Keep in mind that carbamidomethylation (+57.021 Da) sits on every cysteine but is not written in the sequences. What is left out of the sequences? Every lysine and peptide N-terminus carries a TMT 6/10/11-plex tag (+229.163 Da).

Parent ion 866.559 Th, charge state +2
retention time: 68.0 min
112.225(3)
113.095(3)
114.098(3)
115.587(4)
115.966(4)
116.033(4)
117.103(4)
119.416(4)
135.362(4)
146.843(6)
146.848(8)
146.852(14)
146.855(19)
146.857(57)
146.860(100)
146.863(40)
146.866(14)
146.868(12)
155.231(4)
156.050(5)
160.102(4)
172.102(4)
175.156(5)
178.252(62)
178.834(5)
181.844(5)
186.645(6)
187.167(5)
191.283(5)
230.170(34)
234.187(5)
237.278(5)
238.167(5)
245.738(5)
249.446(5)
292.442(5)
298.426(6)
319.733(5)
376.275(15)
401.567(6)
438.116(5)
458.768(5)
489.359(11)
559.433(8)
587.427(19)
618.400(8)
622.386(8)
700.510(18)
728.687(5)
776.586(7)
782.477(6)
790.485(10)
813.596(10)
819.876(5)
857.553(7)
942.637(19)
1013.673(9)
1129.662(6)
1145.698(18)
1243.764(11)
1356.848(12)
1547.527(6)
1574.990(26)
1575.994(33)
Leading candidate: KLLEATELK
Posterior probability: 99%
Stretches of unproven order: none
Fragment ions:
y1	376.275
y2	489.359
y3	618.400
y5	790.485
y8	1145.698
b1	587.427
b2	700.510
b3	813.596
b4	942.637
b5	1013.673
b7	1243.764
b7++	622.386
b8	1356.848
a1	559.433
p-H2O++	857.553
whole tag	230.170

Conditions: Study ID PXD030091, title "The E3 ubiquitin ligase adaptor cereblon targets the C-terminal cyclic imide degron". The study's record names Homo sapiens and Bos taurus. Protease for the digest: trypsin. Acquired on Orbitrap Fusion Lumos with HCD.